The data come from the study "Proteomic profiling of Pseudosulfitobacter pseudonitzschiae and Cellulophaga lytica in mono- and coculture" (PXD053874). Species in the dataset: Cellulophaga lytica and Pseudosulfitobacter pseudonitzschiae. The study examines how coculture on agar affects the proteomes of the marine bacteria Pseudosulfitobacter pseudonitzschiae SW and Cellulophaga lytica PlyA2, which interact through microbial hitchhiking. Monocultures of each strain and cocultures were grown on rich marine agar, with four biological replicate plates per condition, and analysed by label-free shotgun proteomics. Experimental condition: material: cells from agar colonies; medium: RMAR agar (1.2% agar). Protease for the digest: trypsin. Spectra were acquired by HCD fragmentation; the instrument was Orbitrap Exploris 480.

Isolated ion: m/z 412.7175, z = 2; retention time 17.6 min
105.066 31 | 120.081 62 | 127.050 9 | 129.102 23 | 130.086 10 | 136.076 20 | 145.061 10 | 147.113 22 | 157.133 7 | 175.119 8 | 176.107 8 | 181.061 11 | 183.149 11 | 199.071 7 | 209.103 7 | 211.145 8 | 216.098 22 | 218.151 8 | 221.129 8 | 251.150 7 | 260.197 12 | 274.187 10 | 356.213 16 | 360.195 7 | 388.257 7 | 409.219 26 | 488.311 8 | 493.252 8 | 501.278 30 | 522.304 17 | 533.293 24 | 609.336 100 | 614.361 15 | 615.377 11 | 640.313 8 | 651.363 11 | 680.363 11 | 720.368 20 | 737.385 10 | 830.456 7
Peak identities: imm. F (120.081), y1 (175.119), b2-NH3 (199.071), b2 (216.098), y6-H2O++ (360.195), y3 (409.219), y4 (522.304), y5 (609.336), y6-NH3 (720.368)
Sequence: SQSISFR
Assignment confidence: near certain, 99%
Theoretical neutral mass: 823.4188 Da; Precursor mass error: +2.0 ppm; Explained intensity: 41%; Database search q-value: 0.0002; From protein: DUF2723 domain-containing protein (Celly_1849, F0RCH5); Protein's organism: Cellulophaga lytica; Precursor neutral mass: 823.420 Da; Stretches of unproven order: S1-Q2, S5-F6